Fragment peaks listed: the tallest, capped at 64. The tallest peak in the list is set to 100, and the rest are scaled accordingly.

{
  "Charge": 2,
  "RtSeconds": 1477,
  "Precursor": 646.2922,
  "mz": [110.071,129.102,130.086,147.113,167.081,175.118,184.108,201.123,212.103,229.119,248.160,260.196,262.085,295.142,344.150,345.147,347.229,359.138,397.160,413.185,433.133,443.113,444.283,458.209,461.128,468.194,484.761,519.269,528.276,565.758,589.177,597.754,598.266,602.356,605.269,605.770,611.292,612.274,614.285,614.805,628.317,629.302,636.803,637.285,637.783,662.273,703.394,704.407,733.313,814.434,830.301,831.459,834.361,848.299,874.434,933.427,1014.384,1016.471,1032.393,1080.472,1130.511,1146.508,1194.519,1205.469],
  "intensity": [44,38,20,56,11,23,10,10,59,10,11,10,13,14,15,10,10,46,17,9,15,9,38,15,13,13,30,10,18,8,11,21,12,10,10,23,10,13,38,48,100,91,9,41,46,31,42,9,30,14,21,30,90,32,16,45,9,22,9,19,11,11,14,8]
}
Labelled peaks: 147.113 (y1 +K), 260.196 (y2 +L), 347.229 (y3 +S), 444.283 (y4 +P), 602.356 (y6 +SA), 703.394 (y7 +T), 831.459 (y8 +Q), 484.761 (y9^2 +H), 528.276 (y10^2 +S), 461.128 (b4), 589.177 (b5 +Q), 848.299 (b8 +TSA), 1032.393 (b10 +PS), 129.102 (y1-18), 130.086 (y1-17), 814.434 (y8-17), 519.269 (y10-18^2), 443.113 (b4-18), 830.301 (b8-18), 1014.384 (b10-18), 433.133 (a4), 637.285 (precursor-18^2), 637.783 (precursor-17^2), 110.071 (immonium H)
Candidates, best first:
1) SC[+45.9877]SHQTSAPSLK (99%)
Modifications: methylthio (MMTS) blocking on C2
Molecular formula: C51H86N16O19S2
Calculated mass: 1290.5697 Da
Backbone bonds with an ion: 9 of 11
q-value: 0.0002
Protein match: Ras-related GTP-binding protein (Rragc, A0ABK0LH83)
Protein positions: 410-421
Organism: Rattus norvegicus

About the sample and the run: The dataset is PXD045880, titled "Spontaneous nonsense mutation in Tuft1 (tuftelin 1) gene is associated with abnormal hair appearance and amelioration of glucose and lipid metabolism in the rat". Sample organism: Rattus norvegicus. Conditions of this sample: strain: BXH6 recombinant inbred; material: liver; genotype: wild type. Protein cleavage by trypsin. Acquisition: HCD on Orbitrap Exploris 480.